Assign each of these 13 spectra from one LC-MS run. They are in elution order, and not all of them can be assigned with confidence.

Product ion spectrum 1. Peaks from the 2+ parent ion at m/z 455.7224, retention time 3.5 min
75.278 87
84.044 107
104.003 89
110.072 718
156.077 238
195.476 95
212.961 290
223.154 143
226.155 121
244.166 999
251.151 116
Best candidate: M[+15.9949]SKSESPK with an M+1 precursor
Probability: 50%
Peak annotations:
84.04 immonium E-18
226.16 y2-18
244.17 y2

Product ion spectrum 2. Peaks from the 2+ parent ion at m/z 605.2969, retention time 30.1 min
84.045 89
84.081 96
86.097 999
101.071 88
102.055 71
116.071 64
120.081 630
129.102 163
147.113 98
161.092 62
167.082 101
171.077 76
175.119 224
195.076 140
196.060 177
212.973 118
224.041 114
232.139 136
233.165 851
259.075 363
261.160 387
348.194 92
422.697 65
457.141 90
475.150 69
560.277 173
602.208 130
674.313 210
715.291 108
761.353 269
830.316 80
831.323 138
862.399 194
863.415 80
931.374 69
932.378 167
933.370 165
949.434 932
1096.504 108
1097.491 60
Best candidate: IFSTSNGGQE[+14.0157]R
Probability: 85%
PTMs: methylation on E10 | Chemical formula: C50H80N16O19 | Theoretical neutral mass: 1208.5786 Da | Matched intensity: 64% | Bonds covered: 7 of 10 | From protein: Amine oxidase [flavin-containing] B (MAOB, P56560) | Order not shown by the fragments: G7-E10
Peak annotations:
84.05 immonium Q-17
86.10 immonium L/I
101.07 immonium Q
120.08 immonium F
175.12 y1
233.17 a2
261.16 b2
348.19 b3
422.70 y8-18(2+)
560.28 y5
674.31 y6
761.35 y7
862.40 y8
949.43 y9
1096.50 y10

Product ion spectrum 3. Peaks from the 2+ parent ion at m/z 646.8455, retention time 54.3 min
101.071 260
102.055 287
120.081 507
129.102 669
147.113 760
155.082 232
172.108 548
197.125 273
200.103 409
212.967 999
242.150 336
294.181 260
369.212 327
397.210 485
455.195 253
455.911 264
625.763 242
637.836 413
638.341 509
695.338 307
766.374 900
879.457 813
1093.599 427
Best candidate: QATLLASNEAFK
Probability: 99%
PTMs: none | Chemical formula: C57H93N15O19 | Theoretical neutral mass: 1291.6772 Da | Matched intensity: 72% | Bonds covered: 6 of 11 | From protein: B-cell receptor-associated protein (BCAP31, Q5E9F1) | Order not shown by the fragments: Q1-A2, T3-L4, S7-A10
Peak annotations:
101.07 a1
102.06 immonium E
120.08 immonium F
129.10 y1-18
147.11 y1
172.11 a2
200.10 b2
294.18 y2
397.21 b4-17
637.84 p-18(2+)
638.34 p-18(2+) 13C
695.34 y6
766.37 y7
879.46 y8
1093.60 y10

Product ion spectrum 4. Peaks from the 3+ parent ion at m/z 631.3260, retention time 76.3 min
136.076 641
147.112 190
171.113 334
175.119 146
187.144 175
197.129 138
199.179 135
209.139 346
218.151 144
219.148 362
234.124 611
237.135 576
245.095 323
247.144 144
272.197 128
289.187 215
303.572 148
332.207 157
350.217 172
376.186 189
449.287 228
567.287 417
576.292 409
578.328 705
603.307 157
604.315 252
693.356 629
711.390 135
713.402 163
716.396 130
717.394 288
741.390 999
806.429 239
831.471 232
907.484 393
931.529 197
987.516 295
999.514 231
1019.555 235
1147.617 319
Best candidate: HVLVEYPM[+15.9949]TLSW[+31.9898]VAAK
Probability: 85%
PTMs: oxidation on M8 and dioxidation on W12 | Chemical formula: C87H134N20O25S | Theoretical neutral mass: 1890.9550 Da | Matched intensity: 61% | Bonds covered: 11 of 15 | From protein: Biliverdin reductase A (BLVRA, A0AAA9T1Q1) | Order not shown by the fragments: H1-V2, P7-M8, S11-V13
Peak annotations:
136.08 immonium Y
147.11 y1
171.11 internal-VA
209.14 a2
218.15 y2
237.14 b2
245.10 internal-PM[+15.9949]
289.19 y3
332.21 b3-18
350.22 b3
449.29 b4
567.29 y10-18(2+)
576.29 y10(2+)
578.33 b5
693.36 y6
713.40 a6
741.39 b6
806.43 y7
907.48 y8

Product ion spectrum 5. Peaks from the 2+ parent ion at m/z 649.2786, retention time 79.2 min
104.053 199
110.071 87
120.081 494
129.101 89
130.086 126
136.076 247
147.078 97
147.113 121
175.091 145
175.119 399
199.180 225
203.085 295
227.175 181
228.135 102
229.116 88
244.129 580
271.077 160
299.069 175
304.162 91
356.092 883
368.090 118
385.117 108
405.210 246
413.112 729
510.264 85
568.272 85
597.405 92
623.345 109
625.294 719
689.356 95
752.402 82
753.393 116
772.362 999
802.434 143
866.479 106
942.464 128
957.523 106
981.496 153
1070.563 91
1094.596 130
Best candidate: C[+47.9847]FGGLFGYTER
Probability: 85%
PTMs: trioxidation on C1 | Chemical formula: C57H80N14O19S | Theoretical neutral mass: 1296.5445 Da | Matched intensity: 60% | Bonds covered: 9 of 10 | From protein: Epoxide hydrolase 1 (EPHX1, A0A3Q1M9R4) | Order not shown by the fragments: C1-F2
Peak annotations:
120.08 immonium F
136.08 immonium Y
175.12 y1
228.14 internal-GGL
271.08 a2
299.07 b2
304.16 y2
356.09 b3
385.12 a4
405.21 y3
413.11 b4
568.27 y4
625.29 y5
772.36 y6
942.46 y8

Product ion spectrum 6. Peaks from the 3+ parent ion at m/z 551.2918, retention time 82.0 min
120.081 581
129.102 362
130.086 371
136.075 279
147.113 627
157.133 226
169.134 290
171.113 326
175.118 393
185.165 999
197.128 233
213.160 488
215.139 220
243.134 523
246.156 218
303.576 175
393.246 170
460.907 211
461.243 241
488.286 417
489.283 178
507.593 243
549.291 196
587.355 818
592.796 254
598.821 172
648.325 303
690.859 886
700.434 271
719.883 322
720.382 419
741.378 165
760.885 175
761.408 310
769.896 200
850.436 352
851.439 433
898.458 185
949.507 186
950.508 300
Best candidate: unknown

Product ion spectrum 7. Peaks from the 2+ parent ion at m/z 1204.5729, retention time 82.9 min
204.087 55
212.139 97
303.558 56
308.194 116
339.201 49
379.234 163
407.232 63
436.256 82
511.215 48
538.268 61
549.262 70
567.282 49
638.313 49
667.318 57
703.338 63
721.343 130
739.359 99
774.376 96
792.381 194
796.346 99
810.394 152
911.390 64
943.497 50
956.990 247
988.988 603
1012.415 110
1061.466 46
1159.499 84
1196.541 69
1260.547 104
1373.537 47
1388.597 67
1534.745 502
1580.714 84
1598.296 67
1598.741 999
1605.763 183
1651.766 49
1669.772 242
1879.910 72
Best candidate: ATSN[+0.9840]GPPLAPLQTFTDEEMM[+15.9949]IK
Probability: 90%
PTMs: deamidation on N4 and oxidation on M20 | Chemical formula: C104H166N24O37S2 | Theoretical neutral mass: 2407.1287 Da | Matched intensity: 82% | Bonds covered: 13 of 21 | From protein: Short/branched chain specific acyl-CoA dehydrogenase, mitochondrial (ACADSB, Q5EAD4) | Order not shown by the fragments: A1-G5, P7-L8, P10-L11, M20-K22
Peak annotations:
308.19 internal-PPL
339.20 internal-PLQ
379.23 internal-PPLA
407.23 y3
511.22 b6-18
538.27 y4
667.32 y5
721.34 b8-18
739.36 b8
792.38 b9-18
796.35 y6
810.39 b9
911.39 y7
956.99 y17-64(2+)
988.99 y17(2+)
1012.42 y8
1159.50 y9
1196.54 y10-64
1260.55 y10
1388.60 y11
1534.75 y13-64
1580.71 y13-18
1598.74 y13
1651.77 y14-18
1669.77 y14
1879.91 y16

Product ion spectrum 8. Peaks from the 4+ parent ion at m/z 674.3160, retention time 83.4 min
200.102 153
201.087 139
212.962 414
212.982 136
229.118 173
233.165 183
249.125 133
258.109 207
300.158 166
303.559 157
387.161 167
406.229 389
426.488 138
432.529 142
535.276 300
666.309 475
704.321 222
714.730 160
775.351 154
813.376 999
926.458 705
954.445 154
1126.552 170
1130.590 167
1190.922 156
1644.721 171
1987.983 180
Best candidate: AVEFQEAQAYAEDNSLLFMETSAK with an M+2 precursor
Probability: 70%
Next best: AVEFQEAQAYAEDN[+0.9840]SLLFMETSAK with an M+1 precursor (prob. 15%)
From protein: Ras-related protein Rab-5C (RAB5C, Q58DS9)
Peak annotations (best match):
200.10 internal-AQ
201.09 internal-EA
229.12 internal-VE
258.11 internal-QE
300.16 b3
406.23 y4
535.28 y5
666.31 y6
704.32 b6
775.35 b7
813.38 y7
926.46 y8

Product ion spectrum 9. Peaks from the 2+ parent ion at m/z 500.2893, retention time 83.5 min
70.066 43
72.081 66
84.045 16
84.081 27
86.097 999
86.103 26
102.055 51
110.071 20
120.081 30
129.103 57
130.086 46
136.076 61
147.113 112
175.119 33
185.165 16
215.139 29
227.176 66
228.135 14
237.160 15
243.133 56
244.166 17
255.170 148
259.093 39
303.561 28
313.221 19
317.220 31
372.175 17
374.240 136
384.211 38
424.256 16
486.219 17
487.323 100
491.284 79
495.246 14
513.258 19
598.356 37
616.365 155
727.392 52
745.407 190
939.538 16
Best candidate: [+27.9949]-LLEELGGIK
Probability: 75%
Peak annotations:
84.05 immonium E-18
84.08 immonium K-17
86.10 immonium L/I
102.06 immonium E
129.10 y1-18
130.09 y1-17
147.11 y1
215.14 internal-LE-28
227.18 a2
228.14 internal-LGG
237.16 b2-18
243.13 internal-LE
244.17 y5(2+)
255.17 b2
259.09 internal-EE
317.22 y3
372.18 internal-LEE
374.24 y4
384.21 b3
487.32 y5
491.28 p-18(2+)
495.25 b4-18
513.26 b4
598.36 y6-18
616.37 y6
727.39 y7-18
745.41 y7

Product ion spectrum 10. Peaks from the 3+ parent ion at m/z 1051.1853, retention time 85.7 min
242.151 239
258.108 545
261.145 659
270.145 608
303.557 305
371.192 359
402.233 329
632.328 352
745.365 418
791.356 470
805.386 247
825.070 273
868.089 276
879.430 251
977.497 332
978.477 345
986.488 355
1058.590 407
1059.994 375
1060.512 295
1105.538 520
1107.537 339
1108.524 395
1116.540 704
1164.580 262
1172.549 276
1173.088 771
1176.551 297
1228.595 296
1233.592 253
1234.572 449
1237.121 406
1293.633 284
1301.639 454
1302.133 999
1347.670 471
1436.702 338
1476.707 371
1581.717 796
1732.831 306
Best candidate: LEQNQQHVQELQQEKEELLQELSSLE with an M+2 precursor
Probability: 85%
PTMs: none | Chemical formula: C133H217N37O51 | Theoretical neutral mass: 3148.5524 Da | Matched intensity: 57% | Bonds covered: 12 of 25 | From protein: Lys-63-specific deubiquitinase BRCC36 (BRCC3, A5PJP6) | Order not shown by the fragments: L1-Q3, N4-V8, Q12-E14, K15-E17, L22-S24, L25-E26
Peak annotations:
242.15 internal-LQ
258.11 internal-EQ
261.15 y2
371.19 b3
805.39 y7
977.50 b8
986.49 b16-18(2+)
1059.99 b17(2+)
1105.54 b9
1107.54 b18-18(2+)
1116.54 b18(2+)
1164.58 b19-17(2+)
1173.09 b19(2+)
1228.60 b20-17(2+)
1234.57 b10
1237.12 b20(2+)
1301.64 b21(2+)
1302.13 b21(2+) 13C
1347.67 b11
1436.70 b24-17(2+)
1732.83 b14

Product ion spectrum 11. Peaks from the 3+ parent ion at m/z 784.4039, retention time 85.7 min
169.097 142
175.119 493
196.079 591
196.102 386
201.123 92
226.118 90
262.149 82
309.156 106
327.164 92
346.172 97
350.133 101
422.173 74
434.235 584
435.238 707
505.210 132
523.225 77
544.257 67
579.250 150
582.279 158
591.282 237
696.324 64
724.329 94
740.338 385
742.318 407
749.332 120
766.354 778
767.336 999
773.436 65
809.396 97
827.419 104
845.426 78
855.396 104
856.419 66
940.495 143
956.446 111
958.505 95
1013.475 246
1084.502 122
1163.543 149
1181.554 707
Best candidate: LSLTLDDSLLVPAGTLYGW[+31.9898]ER
Probability: 85%
PTMs: dioxidation on W19 | Chemical formula: C106H167N25O35 | Theoretical neutral mass: 2350.2056 Da | Matched intensity: 38% | Bonds covered: 11 of 20 | From protein: 3-hydroxyanthranilate 3,4-dioxygenase (HAAO, Q0VCA8) | Order not shown by the fragments: L1-S2, L3-S8, L10-V11, G18-E20
Peak annotations:
175.12 y1
201.12 b2
226.12 internal-PAG
327.16 internal-PAGT
579.25 y4
582.28 y10-18(2+)
591.28 y10(2+)
742.32 y5
827.42 b8-18
845.43 b8
855.40 y6
940.50 b9-18
956.45 y7
958.51 b9
1013.48 y8
1084.50 y9
1163.54 y10-18
1181.55 y10

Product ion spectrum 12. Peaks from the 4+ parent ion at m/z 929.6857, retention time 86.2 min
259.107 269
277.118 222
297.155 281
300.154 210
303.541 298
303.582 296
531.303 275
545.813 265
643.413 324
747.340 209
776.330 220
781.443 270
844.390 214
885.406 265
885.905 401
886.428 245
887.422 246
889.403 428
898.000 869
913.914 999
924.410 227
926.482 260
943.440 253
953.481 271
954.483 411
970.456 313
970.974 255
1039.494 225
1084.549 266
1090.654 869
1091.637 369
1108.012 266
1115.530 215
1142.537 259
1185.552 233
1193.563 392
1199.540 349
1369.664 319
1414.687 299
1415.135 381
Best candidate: IGGTNAEVM[+15.9949]PAQWEFQIGPC[+71.0371]EGIDMGDHLWVAR with an M+1 precursor
Probability: 90%
PTMs: oxidation on M9 and propionamide on C20 | Chemical formula: C163H244N44O50S3 | Theoretical neutral mass: 3713.7065 Da | Matched intensity: 39% | Bonds covered: 10 of 32 | From protein: Glutamine synthetase (GLUL, P15103) | Order not shown by the fragments: I1-M9, P10-Q12, W13-E14, F15-Q16, P19-E21, G22-M25, G26-D27, H28-L29, W30-R33
Peak annotations:
297.16 internal-PAQ
300.15 internal-AEV
531.30 y4
781.44 y6
885.41 y15(2+)
885.91 y15(2+) 13C
889.40 b9
913.91 y16(2+)
953.48 y8
954.48 y8 13C
970.46 y17(2+)
1039.49 b11-18
1108.01 y19(2+)
1185.55 b12
1369.66 y12

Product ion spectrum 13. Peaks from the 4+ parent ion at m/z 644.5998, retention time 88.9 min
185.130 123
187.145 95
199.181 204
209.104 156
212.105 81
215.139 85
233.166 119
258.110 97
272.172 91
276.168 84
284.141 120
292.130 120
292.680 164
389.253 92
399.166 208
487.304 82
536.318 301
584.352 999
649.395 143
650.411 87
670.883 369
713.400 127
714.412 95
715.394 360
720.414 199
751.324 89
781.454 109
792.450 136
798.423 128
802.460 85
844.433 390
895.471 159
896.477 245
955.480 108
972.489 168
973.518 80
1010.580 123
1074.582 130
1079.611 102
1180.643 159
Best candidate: KLKPNPSLIFSDVYQEMPAQLR with an M+1 precursor
Probability: 90%
PTMs: none | Chemical formula: C117H188N30O33S | Theoretical neutral mass: 2573.3676 Da | Matched intensity: 46% | Bonds covered: 7 of 21 | From protein: 2-oxoisovalerate dehydrogenase subunit alpha, mitochondrial (BCKDHA, P11178) | Order not shown by the fragments: K1-D12, A19-R22
Peak annotations:
212.11 internal-PN
258.11 internal-QE
292.13 internal-YQ
292.68 y5(2+)
487.30 y4
584.35 y5
670.88 b12(2+)
715.39 y6
720.41 b13(2+)
844.43 y7
955.48 y8-17
972.49 y8

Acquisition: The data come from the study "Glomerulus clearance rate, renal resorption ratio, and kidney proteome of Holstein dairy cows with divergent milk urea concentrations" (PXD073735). Sample species: Bos taurus. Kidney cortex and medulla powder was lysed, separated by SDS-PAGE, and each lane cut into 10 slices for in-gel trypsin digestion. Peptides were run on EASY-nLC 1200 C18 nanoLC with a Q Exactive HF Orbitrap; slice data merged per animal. Conditions of this sample: strain: German Holstein; material: kidney cortex and medulla; medium: total mixed ration, 15% crude protein. Peptides were generated by digestion with trypsin. Run on Q Exactive HF.